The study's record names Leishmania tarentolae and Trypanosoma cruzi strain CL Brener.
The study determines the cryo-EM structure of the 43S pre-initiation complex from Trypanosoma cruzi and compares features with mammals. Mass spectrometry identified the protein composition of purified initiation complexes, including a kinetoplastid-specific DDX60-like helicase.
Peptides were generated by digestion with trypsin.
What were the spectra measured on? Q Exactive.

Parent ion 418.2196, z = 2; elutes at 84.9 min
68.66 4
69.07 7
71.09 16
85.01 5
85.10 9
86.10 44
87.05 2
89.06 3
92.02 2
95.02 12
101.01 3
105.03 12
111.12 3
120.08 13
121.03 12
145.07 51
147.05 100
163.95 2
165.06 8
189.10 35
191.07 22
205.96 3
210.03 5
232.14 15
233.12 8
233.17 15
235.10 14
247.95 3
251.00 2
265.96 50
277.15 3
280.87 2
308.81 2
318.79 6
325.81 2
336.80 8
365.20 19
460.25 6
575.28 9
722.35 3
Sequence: IFDLN[+0.9840]GR (0.70)
Labelled peaks:
232.14: y2
460.25: y4
575.28: y5
722.35: y6
233.17: a2
86.10: Imm-L/I
120.08: Imm-F